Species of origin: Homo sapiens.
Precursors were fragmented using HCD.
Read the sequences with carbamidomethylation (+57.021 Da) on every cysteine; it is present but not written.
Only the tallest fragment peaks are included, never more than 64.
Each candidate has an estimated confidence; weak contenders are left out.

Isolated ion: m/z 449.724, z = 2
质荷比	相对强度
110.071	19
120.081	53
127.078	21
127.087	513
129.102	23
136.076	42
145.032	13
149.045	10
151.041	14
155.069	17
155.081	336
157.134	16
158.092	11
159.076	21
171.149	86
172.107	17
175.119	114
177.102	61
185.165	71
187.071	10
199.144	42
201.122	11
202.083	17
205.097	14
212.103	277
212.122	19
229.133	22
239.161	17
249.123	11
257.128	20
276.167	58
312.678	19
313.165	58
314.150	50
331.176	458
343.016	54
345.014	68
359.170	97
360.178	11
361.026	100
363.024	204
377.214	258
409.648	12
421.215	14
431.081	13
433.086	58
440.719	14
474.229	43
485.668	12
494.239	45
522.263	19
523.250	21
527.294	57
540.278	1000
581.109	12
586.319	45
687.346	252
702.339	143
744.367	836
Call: GPGFYTTR
Reliability: confident
Not ruled out: none
Chemical formula: C41H59N11O12
Calculated mass: 897.4345 Da
Share of listed intensity explained: 75%
Backbone bonds with an ion: 7 of 7
Protein match: Trifunctional enzyme subunit alpha, mitochondrial (HADHA, P40939)
Protein positions: 542-549
Species: Homo sapiens
Neutral mass: 897.433 Da
Annotation: 175.119 (y1) | 276.167 (y2) | 377.214 (y3) | 540.278 (y4) | 687.346 (y5) | 744.367 (y6) | 421.215 (y7^2) | 155.081 (b2) | 212.103 (b3) | 359.170 (b4) | 158.092 (y1-NH3) | 522.263 (y4-H2O) | 523.250 (y4-NH3) | 127.087 (a2) | 331.176 (a4) | 440.719 (precursor-H2O^2) | 177.102 (int(GF-CO)) | 205.097 (int(GF)) | 120.081 (F immonium) | 136.076 (Y immonium)